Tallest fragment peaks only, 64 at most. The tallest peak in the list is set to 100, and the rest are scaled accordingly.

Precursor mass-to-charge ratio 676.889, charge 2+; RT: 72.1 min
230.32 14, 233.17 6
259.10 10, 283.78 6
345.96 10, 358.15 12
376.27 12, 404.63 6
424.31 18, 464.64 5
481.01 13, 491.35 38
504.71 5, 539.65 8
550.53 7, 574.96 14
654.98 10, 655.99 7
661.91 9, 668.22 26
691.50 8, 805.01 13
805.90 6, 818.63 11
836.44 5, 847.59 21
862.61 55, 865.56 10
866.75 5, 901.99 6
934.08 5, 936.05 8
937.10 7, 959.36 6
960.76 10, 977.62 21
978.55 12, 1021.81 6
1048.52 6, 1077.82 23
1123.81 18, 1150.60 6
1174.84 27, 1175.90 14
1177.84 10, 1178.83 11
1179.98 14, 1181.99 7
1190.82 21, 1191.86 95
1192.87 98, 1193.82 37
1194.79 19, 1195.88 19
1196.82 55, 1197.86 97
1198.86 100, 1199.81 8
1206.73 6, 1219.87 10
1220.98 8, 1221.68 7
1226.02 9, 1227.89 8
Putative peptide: (tmtpro)-ADSLSSLVTR
Match probability: 0.99
Molecular formula: C51[13C]7H102N14[15N]2O20
Calculated monoisotopic mass: 1351.7632 Da
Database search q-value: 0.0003
Precursor neutral mass: 1351.763 Da
Residues whose order the peaks leave open: S3-L4, L7-V8
Annotated peaks:
862.61 y8
491.35 b2
668.22 p-H2O++
1077.82 b8
977.62 y9
847.59 b6-H2O
376.27 b1
1178.83 b9
865.56 b6
691.50 b4
550.53 a3
866.75 b6 isotope

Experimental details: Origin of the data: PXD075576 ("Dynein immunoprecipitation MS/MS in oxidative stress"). Taxon: Homo sapiens. Digest: trypsin. Fragment spectra were generated by HCD and measured on Orbitrap Eclipse. Fragments were measured at unit resolution, so match them within 0.5 m/z.